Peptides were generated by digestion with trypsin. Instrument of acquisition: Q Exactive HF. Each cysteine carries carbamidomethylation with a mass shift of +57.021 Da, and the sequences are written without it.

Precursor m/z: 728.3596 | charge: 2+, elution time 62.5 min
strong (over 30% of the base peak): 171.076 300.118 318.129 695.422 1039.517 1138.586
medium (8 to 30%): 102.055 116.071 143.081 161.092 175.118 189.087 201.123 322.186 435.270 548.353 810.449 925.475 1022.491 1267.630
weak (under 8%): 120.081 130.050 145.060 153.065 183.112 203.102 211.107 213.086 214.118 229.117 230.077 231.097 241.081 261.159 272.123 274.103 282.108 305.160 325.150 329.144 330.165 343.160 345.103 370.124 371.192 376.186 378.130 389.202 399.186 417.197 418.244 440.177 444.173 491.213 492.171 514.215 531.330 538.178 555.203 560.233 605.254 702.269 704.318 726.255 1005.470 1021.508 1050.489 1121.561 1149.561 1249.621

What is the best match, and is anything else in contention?
STEVNDDFIIFR
Conf.: 99%
Lower-ranked matches: none close

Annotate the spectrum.
m/z 175.118: y(1)
m/z 322.186: y(2)
m/z 435.270: y(3)
m/z 548.353: y(4)
m/z 695.422: y(5)
m/z 810.449: y(6)
m/z 925.475: y(7)
m/z 1039.517: y(8)
m/z 1138.586: y(9)
m/z 1267.630: y(10)
m/z 189.087: b(2)
m/z 318.129: b(3)
m/z 417.197: b(4)
m/z 305.160: y(2)-NH3
m/z 418.244: y(3)-NH3
m/z 531.330: y(4)-NH3
m/z 1021.508: y(8)-H2O
m/z 1022.491: y(8)-NH3
m/z 1121.561: y(9)-NH3
m/z 1249.621: y(10)-H2O
m/z 171.076: b(2)-H2O
m/z 300.118: b(3)-H2O
m/z 399.186: b(4)-H2O
m/z 514.215: b(5)-NH3
m/z 161.092: a(2)
m/z 389.202: a(4)
m/z 201.123: internal EV-CO
m/z 203.102: internal TE-CO
m/z 211.107: internal EV-H2O
m/z 213.086: internal TE-H2O
m/z 214.118: internal VN
m/z 229.117: internal EV
m/z 230.077: internal ND
m/z 231.097: internal TE
m/z 261.159: internal FI
m/z 325.150: internal EVN-H2O
m/z 329.144: internal VND
m/z 330.165: internal TEV
m/z 343.160: internal EVN
m/z 345.103: internal NDD
m/z 376.186: internal DFI
m/z 378.130: internal DDF
m/z 444.173: internal VNDD
m/z 491.213: internal DDFI
m/z 492.171: internal NDDF
m/z 102.055: Imm-E
m/z 120.081: Imm-F